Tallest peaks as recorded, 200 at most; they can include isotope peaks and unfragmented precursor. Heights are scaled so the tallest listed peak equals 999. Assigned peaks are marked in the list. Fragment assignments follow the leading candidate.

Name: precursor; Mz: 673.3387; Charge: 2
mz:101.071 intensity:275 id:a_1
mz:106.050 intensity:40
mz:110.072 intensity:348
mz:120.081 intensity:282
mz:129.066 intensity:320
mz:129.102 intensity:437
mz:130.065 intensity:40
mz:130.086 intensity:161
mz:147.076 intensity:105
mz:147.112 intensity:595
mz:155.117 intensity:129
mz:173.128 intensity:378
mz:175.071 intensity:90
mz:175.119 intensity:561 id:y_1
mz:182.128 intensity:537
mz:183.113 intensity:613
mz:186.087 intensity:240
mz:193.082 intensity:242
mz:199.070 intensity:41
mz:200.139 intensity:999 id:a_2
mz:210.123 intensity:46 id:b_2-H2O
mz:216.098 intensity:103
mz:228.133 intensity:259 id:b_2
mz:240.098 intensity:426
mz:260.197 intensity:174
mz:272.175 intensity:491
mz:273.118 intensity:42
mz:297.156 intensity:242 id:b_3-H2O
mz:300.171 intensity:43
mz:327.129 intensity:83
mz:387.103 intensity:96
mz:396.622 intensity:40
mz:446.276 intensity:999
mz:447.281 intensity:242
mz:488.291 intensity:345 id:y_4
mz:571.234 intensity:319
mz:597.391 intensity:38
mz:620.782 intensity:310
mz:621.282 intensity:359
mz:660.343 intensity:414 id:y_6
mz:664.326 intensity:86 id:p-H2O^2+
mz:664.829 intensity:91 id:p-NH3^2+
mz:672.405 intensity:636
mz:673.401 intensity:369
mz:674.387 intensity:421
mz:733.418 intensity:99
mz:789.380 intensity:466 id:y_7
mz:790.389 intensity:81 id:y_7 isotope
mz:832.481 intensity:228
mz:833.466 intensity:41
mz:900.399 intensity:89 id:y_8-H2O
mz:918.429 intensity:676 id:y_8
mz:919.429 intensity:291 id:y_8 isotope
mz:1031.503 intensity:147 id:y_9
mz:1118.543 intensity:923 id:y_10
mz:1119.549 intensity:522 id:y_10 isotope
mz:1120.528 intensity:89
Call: QVSIEEGDNKAR [firm]
PTMs: none
Monoisotopic mass: 1344.6634 Da
Explained intensity: 39%
Bonds covered: 7 of 11
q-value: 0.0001
Protein match: Ras-related protein RABH1e (RABH1E, Q9LFT9)
Residues: 131-142
Measured neutral mass: 1344.663 Da
Order taken from the database: Q1-V2, G7-D8, N9-A11

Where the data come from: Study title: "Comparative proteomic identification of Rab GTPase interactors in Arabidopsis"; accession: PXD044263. Taxon: Arabidopsis thaliana. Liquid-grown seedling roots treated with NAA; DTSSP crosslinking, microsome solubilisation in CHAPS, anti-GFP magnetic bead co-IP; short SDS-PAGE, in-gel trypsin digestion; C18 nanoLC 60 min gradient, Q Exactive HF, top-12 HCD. Digestion of the proteins employed trypsin.